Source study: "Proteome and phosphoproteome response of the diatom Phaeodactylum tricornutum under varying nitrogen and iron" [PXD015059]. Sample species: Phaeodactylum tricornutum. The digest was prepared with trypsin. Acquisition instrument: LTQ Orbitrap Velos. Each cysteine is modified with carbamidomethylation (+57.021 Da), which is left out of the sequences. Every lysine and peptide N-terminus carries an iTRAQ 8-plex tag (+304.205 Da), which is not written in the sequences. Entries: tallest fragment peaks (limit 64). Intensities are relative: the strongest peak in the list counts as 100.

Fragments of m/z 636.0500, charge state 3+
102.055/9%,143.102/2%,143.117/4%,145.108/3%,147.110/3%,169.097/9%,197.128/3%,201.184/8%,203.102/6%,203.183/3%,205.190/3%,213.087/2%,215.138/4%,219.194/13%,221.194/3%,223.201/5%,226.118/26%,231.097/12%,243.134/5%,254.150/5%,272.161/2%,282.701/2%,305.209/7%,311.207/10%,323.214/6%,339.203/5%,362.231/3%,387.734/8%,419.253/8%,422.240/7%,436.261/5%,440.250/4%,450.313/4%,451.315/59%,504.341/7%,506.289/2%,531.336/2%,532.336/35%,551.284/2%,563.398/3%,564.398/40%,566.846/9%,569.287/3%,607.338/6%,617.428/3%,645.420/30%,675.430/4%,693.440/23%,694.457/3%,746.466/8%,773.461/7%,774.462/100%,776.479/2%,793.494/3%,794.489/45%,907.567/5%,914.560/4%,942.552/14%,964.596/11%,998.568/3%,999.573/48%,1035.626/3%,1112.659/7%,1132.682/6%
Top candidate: GGILEPAGITEIK
Estimated confidence: firm, 99%
Alternatives: none close
PTMs: only the fixed ones
Formula: C72[13C]14H148N20[15N]2O25
Matched intensity: 83%
Bonds covered: 12 of 12
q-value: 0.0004
Precursor neutral mass: 1905.128 Da
Annotation: 451.315 is y1, 564.398 is y2, 282.701 is y2(2+), 693.440 is y3, 794.489 is y4, 907.567 is y5, 964.596 is y6, 1035.626 is y7, 1132.682 is y8, 566.846 is y8(2+), 362.231 is b1, 419.253 is b2, 532.336 is b3, 645.420 is b4, 774.462 is b5, 942.552 is b7, 999.573 is b8, 1112.659 is b9, 675.430 is y3-H2O, 776.479 is y4-H2O, 504.341 is a3, 617.428 is a4, 746.466 is a5, 914.560 is a7, 169.097 is int PA, 197.128 is int IT-H2O, 203.102 is int TE-CO, 213.087 is int TE-H2O, 215.138 is int IT, 226.118 is int PAG, 231.097 is int TE, 243.134 is int LE, 254.150 is int GIT-H2O, 272.161 is int GIT, 339.203 is int PAGI, 440.250 is int PAGIT, 569.287 is int PAGITE, 102.055 is imm(E), 305.209 is cleaved tag